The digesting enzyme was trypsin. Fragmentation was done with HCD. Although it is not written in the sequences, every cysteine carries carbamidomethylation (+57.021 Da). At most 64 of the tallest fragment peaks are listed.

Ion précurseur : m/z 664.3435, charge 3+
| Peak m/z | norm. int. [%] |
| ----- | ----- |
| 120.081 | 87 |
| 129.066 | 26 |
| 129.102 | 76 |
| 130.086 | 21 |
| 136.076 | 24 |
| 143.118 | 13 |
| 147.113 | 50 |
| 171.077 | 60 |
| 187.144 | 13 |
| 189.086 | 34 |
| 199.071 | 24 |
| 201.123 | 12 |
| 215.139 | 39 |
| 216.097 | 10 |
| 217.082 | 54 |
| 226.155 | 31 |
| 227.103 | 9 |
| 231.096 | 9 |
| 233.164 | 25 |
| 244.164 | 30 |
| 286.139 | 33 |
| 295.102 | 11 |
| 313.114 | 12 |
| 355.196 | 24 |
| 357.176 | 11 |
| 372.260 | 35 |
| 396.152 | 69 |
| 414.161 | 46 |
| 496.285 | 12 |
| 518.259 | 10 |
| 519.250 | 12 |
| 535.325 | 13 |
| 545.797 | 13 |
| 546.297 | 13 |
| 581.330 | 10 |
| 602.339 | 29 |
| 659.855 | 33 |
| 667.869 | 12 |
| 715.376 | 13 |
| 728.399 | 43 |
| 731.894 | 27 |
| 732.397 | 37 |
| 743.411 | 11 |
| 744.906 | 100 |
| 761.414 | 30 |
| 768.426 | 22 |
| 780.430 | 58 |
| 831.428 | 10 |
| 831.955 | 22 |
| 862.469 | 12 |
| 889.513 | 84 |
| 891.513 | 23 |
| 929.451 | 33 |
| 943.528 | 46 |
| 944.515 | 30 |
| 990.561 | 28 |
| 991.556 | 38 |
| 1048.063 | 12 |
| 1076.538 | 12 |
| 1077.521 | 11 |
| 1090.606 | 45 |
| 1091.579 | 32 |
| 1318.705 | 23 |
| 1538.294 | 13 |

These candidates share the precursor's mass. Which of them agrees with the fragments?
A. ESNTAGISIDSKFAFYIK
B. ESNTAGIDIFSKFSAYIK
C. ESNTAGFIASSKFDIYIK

ESNTAGIDIFSKFSAYIK, option B. Compare the matched b and y ions: 6 for A, 12 for B and 4 for C.

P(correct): 99%
Fragment assignments: 147.11 y1; 581.33 y5; 728.40 y6; 943.53 y8; 1090.61 y9; 545.80 y9 2+; 602.34 y10 2+; 1318.71 y11; 659.86 y11 2+; 744.91 y13 2+; 780.43 y14 2+; 217.08 b2; 129.10 y1-H2O; 130.09 y1-NH3; 199.07 b2-H2O; 313.11 b3-H2O; 414.16 b4-H2O; 189.09 a2; 129.07 int. AG; 216.10 int. NT; 286.14 int. GID; 357.18 int. AGID; 120.08 imm F; 136.08 imm Y; 546.30 y9 2+ isotope